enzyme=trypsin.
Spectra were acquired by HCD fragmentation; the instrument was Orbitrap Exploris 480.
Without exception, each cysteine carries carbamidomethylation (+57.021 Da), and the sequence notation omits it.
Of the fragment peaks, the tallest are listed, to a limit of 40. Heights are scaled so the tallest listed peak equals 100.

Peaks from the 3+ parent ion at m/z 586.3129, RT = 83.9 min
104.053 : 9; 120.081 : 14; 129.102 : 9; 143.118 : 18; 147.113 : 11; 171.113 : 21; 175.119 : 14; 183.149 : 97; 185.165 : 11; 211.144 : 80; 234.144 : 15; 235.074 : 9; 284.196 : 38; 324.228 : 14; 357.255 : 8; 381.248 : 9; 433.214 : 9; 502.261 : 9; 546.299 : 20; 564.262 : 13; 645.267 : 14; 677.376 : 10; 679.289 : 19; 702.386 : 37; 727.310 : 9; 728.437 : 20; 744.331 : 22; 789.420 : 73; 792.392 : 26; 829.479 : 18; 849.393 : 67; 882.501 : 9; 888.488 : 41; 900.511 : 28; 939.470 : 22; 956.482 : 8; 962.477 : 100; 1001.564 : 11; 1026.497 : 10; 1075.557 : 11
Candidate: QQMEQVIATGVNTPIK (probable)
Mods: none
Chemical formula: C75H129N21O25S
Precursor error: -1.2 ppm
Bond coverage: 7 of 15
Measured neutral mass: 1755.917 Da
Assignments: {"104.053": "imm. M", "129.102": "y1-H2O", "147.113": "y1", "357.255": "y3", "645.267": "b5", "727.310": "b6-NH3", "728.437": "y7", "744.331": "b6", "829.479": "y8", "882.501": "y9-H2O", "900.511": "y9"}
Likely also present: GLIVSGVLSGNR, charge 2, m/z 586.34; its peaks: b2 171.113, y1 175.119, b3 284.196, y4 433.214, y5 546.299, y7 702.386, y8 789.420, y9 888.488